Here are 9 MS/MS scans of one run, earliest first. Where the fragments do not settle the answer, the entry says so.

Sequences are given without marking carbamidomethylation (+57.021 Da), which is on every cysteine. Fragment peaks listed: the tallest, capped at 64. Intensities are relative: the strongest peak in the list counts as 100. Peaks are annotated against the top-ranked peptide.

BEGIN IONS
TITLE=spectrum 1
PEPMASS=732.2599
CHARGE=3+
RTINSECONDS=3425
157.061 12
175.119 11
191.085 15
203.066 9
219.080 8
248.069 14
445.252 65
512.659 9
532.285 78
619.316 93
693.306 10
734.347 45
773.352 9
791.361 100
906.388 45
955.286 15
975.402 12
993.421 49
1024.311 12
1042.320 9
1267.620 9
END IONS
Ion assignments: 175.119 y(1) +R, 445.252 y(5), 532.285 y(6) +S, 619.316 y(7) +S, 734.347 y(8) +D, 791.361 y(9) +G, 906.388 y(10) +D, 993.421 y(11) +S, 219.080 b(2) +MS, 955.286 b(8), 1042.320 b(9) +S, 773.352 y(9)-H2O, 975.402 y(11)-H2O, 1024.311 b(9)-H2O, 512.659 b(9)-H2O++, 191.085 a(2), 203.066 internal SD, 248.069 internal SC
Putative peptide: MSTS(ph)HSDESCSDGDSSGGGVR, 0.35; else MSTSHS(ph)DESCSDGDSSGGGVR, 0.35; else MST(ph)SHSDESCSDGDSSGGGVR, 0.20; else MS(ph)TSHSDESCSDGDSSGGGVR, 0.10
The fragments leave the site open.

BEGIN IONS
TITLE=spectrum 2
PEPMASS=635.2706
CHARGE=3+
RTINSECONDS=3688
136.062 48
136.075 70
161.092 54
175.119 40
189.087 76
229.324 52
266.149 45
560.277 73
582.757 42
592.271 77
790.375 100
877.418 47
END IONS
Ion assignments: 175.119 y(1) +R, 592.271 y(5), 790.375 y(7) +PT, 877.418 y(8) +S, 189.087 b(2) +TS, 161.092 a(2)
Putative peptide: TSATDRS(ph)LDSPTNSESR, 0.30; else TSATDRSLDS(ph)PTNSESR, 0.25; else TSAT(ph)DRSLDSPTNSESR, 0.25; else something unlisted, 0.20
The fragments leave the site open.

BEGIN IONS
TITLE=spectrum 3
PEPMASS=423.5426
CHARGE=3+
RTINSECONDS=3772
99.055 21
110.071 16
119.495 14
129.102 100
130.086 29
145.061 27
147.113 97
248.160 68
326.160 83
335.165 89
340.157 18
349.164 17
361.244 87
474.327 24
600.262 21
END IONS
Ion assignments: 147.113 y(1) +K, 248.160 y(2) +T, 361.244 y(3) +L, 474.327 y(4) +I, 145.061 b(2) +GS, 129.102 y(1)-H2O, 130.086 y(1)-NH3, 600.262 b(6)-H3PO4, 349.164 b(7)-H3PO4++
Putative peptide: GSKEES(ph)PILTK, 0.90; else GS(ph)KEESPILTK, 0.05
The fragments leave the site open.
Molecular formula: C51H90N13O22P | Monoisotopic mass: 1267.6061 Da | Precursor error: -0.1 ppm | Cleavages seen: 5 of 10 | Order not fixed by the main ion series: G1-S2, K3-P7

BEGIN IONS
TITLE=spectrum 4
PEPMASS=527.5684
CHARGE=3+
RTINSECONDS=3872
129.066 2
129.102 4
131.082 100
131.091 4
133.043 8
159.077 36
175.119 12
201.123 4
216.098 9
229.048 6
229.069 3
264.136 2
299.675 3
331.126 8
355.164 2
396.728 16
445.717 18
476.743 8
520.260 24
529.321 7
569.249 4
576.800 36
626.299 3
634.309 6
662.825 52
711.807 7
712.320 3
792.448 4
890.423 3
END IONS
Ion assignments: 175.119 y(1) +R, 529.321 y(4) +PTR, 890.423 y(7) +PPS(ph), 445.717 y(7)++, 569.249 y(9)++ +SC, 711.807 y(12)++ +GDL, 159.077 b(2) +SA, 216.098 b(3) +G, 331.126 b(4) +D, 299.675 y(5)-H3PO4++, 792.448 y(7)-H3PO4, 396.728 y(7)-H3PO4++, 476.743 y(8)-H3PO4++, 520.260 y(9)-H3PO4++, 576.800 y(10)-H3PO4++, 634.309 y(11)-H3PO4++, 662.825 y(12)-H3PO4++, 131.082 a(2), 129.066 internal AG, 201.123 internal LS, 133.043 immonium C(cam)
Putative peptide: SAGDLSCPPS(ph)PTRR, 0.98
Molecular formula: C60H102N21O25PS | Monoisotopic mass: 1579.6814 Da | Precursor error: +1.2 ppm | Cleavages seen: 7 of 13 | Order not fixed by the main ion series: S1-A2, S6-C7, P8-S10, P11-R13

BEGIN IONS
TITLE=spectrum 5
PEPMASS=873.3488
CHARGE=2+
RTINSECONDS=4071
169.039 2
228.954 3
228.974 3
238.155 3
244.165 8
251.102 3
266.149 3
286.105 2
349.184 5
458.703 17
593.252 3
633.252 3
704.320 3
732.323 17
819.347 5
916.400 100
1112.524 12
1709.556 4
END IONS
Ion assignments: 349.184 y(3) +SSR, 593.252 y(5) +ED, 819.347 y(7) +PE, 916.400 y(8) +P, 458.703 y(8)++, 1112.524 y(10) +PV, 251.102 b(2) +YS, 633.252 b(6)-H3PO4, 732.323 b(7)-H3PO4
Putative peptide: YSSES(ph)PVPPEEDSSR, 0.85; else YSS(ph)ESPVPPEEDSSR, 0.10
The fragments leave the site open.
Molecular formula: C69H105N18O33P | Monoisotopic mass: 1744.6829 Da | Precursor error: +0.1 ppm | Cleavages seen: 6 of 14 | Order not fixed by the main ion series: Y1-S2, S3-S5, P6-V7, P9-E10, E11-D12, S13-R15

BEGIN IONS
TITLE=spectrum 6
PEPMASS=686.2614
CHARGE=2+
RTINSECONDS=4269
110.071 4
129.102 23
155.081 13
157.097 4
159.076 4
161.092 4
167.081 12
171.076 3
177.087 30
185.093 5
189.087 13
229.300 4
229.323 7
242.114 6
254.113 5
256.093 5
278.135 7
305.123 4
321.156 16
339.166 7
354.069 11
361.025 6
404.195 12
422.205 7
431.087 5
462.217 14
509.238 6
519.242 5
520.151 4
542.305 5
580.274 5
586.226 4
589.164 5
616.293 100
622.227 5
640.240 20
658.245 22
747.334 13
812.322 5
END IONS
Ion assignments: 177.087 y(2) +SA, 278.135 y(3) +T, 462.217 y(5) +PS, 519.242 y(6) +G, 616.293 y(7) +P, 747.334 y(8) +M, 354.069 b(3) +ADS(ph), 256.093 b(3)-H3PO4, 520.151 b(5)-H2O, 658.245 b(7)-H3PO4, 812.322 b(9)-H3PO4, 159.076 a(2), 155.081 internal PG, 157.097 internal PS-CO, 161.092 internal ST-CO, 167.081 internal PS-H2O, 171.076 internal ST-H2O, 185.093 internal PS, 189.087 internal ST, 242.114 internal GPS, 339.166 internal PGPS
Putative peptide: ADS(ph)PSSMPGPSTSA, 0.98
Molecular formula: C51H83N14O26PS | Monoisotopic mass: 1370.5061 Da | Precursor error: +1.5 ppm | Cleavages seen: 7 of 13 | Order not fixed by the main ion series: A1-S3, P4-S6, P10-S11, S13-A14

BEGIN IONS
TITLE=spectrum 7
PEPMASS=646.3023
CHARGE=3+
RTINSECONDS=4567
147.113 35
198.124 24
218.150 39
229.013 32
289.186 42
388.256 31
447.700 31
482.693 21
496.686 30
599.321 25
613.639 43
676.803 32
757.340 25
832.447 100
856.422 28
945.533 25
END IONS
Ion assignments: 147.113 y(1) +K, 218.150 y(2) +A, 289.186 y(3) +A, 388.256 y(4) +V, 832.447 y(8), 945.533 y(9) +L, 599.321 y(11)++ +DH, 496.686 b(8)++, 198.124 b(2)-H3PO4, 757.340 b(7)-H3PO4, 447.700 b(8)-H3PO4++, 676.803 b(12)-H3PO4++, 613.639 p-H3PO4+++
Putative peptide: KS(ph)VETDDHLSEEVVAAK, 0.80; else KSVET(ph)DDHLSEEVVAAK, 0.15
The fragments leave the site open.

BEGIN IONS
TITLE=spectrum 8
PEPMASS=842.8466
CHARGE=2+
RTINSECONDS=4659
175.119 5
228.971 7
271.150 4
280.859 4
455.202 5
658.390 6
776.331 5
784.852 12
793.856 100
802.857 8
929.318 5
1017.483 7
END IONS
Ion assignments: 175.119 y(1) +R, 658.390 y(5), 1017.483 y(8) +DED, 271.150 b(3) +GRG, 455.202 b(5)-H3PO4, 929.318 b(9)-H3PO4, 793.856 p-H3PO4++
Putative peptide: GRGS(ph)DDDEDELLQR, 0.90
Molecular formula: C62H102N21O32P | Monoisotopic mass: 1683.6737 Da | Precursor error: +2.9 ppm | Cleavages seen: 4 of 13 | Order not fixed by the main ion series: G1-G3, S4-D6, D7-D9, E10-Q13

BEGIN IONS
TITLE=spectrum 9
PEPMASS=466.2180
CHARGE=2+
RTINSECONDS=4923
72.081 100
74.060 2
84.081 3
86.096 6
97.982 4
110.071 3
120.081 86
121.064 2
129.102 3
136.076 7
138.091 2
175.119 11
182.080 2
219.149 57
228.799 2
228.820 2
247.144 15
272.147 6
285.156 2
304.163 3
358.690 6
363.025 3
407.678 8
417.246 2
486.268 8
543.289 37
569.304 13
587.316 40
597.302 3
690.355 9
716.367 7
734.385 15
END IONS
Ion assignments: 175.119 y(1) +R, 304.163 y(2) +E, 417.246 y(3) +L, 247.144 b(2) +VF, 486.268 y(4)-H3PO4, 587.316 y(5)-H3PO4, 734.385 y(6)-H3PO4, 407.678 y(6)-H2O++, 219.149 a(2), 72.081 immonium V, 74.060 immonium T, 86.096 immonium L/I, 120.081 immonium F
Putative peptide: VFTS(ph)LER, 0.85; else VFT(ph)SLER, 0.10
The fragments leave the site open.
Molecular formula: C38H63N10O15P | Monoisotopic mass: 930.4212 Da | Precursor error: +0.3 ppm | Cleavages seen: 4 of 6 | Order not fixed by the main ion series: V1-F2, T3-S4

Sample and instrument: The biological material was derived from Caenorhabditis elegans. Experimental condition: material: whole animals, neuronal proteins labelled by TurboID; genotype: pkc-1(nj3) loss of function; pan-neuronal TurboID; time: young adult; extract: streptavidin-enriched proteins, phosphopeptides. The protein sample was treated with trypsin for digestion. Spectra from Q Exactive HF, fragmentation method HCD.